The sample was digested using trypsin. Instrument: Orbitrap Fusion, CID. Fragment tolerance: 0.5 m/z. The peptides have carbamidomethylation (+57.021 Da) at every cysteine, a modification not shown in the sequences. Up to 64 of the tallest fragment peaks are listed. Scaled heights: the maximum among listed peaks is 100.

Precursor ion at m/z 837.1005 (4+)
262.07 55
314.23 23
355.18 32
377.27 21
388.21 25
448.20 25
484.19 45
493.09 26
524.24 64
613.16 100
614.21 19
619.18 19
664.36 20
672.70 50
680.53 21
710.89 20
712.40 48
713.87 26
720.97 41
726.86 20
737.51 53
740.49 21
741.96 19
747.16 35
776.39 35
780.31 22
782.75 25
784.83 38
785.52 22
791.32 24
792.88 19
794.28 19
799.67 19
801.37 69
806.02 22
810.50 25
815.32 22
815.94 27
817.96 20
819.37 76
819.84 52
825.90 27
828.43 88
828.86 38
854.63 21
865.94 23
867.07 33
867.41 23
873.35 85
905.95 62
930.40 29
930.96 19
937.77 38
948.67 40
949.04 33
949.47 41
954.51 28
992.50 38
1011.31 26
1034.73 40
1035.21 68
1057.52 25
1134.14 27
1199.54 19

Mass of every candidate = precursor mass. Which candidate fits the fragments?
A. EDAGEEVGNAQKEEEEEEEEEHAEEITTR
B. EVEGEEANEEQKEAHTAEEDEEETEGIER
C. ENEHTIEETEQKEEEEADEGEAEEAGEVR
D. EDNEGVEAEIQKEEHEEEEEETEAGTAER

A

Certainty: confident, 99%
Fragment ions: b6-18 613.16; y7 819.37; y13^2 or y7-18 801.37; y23^3 905.95; b5-18 484.19; y27^3 1034.73; b17^2 937.77; y24^3 949.04; y15^2 930.40; y20^3 815.94; b19-18^2 1057.52; y14^2 865.94; y3 377.27; b6-18 isotope 614.21; y5 619.18